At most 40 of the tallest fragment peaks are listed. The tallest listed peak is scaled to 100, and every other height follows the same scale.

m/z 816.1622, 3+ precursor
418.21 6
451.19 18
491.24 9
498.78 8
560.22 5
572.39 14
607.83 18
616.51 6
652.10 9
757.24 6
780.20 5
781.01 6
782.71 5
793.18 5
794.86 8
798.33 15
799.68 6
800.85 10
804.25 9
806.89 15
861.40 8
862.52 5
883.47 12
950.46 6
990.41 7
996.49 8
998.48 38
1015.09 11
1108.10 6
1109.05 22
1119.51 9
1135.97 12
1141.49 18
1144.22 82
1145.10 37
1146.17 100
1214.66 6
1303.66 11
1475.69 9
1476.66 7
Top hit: (+304.21)-IESLNEEIAFLK(+304.21)K(+304.21), probability 0.98
PTMs: a TMTpro tag on the N-terminus, a TMTpro tag on K12 and a TMTpro tag on K13; Elemental formula: C94[13C]21H191N19[15N]6O31; Monoisotopic mass: 2445.4664 Da; Bonds covered: 9 of 12; Precursor neutral mass: 2445.465 Da; Residues whose order the peaks leave open: S3-N5, I8-A9
Identified fragments:
418.21	b1
451.19	y1
498.78	y3++
560.22	b7++
572.39	y4++
607.83	y5++ or b8-H2O++
652.10	b9++
861.40	b5
862.52	b5 isotope
883.47	y2
950.46	y11++
990.41	b6
996.49	y3
998.48	b12++
1015.09	y12++
1119.51	b7
1303.66	b9

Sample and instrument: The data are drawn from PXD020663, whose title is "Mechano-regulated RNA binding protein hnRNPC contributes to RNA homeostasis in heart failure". Origin (species): Homo sapiens. Cleavage enzyme: trypsin. Mass spectrometer Orbitrap Fusion Lumos, fragmentation CID. Fragment masses are of low resolution, good to about 0.5 m/z.